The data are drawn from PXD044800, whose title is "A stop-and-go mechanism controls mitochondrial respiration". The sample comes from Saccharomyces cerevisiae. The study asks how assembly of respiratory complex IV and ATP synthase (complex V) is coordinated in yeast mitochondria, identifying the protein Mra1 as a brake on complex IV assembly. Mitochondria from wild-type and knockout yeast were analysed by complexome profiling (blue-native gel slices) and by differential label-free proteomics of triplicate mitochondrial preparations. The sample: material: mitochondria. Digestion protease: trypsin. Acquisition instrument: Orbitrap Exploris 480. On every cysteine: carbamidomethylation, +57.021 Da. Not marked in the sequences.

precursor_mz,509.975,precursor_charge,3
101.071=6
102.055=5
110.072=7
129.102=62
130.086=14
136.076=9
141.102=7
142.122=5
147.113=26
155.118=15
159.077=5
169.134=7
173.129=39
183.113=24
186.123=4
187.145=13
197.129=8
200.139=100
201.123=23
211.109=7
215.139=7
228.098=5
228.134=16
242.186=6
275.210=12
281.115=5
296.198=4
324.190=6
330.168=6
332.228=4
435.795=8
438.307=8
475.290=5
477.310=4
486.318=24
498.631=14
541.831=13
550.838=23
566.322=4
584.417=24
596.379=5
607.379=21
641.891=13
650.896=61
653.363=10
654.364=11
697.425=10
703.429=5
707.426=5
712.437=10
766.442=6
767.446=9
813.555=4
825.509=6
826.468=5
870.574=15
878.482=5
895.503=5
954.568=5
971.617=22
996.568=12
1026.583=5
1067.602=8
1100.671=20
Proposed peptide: NLSLQ[Deamidated]TGTKPVLKK, 99%
Elemental formula: C68H122N18O21 | Intensity explained: 72% | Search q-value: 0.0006 | Species: Saccharomyces cerevisiae | Neutral mass: 1526.903 Da
Fragment ions:
y1-H2O+	129.102
y1-NH3+	130.086
y1+	147.113
internal TG	159.077
internal PV-CO	169.134
internal LS-CO	173.129
internal LS-H2O	183.113
internal PV	197.129
a2+	200.139
internal LS	201.123
b2-NH3+	211.109
b2+	228.134
internal LK	242.186
y2+	275.210
internal SLQ[Deamidated]	330.168
y8++	435.795
internal KPVL	438.307
y9-H2O++	477.310
y9++	486.318
y10-H2O++	541.831
y10++	550.838
y5+	584.417
y11++	607.379
y12-H2O++	641.891
y12++	650.896
y13++	707.426
y7+	813.555
y8+	870.574
y9+	971.617
y10+	1100.671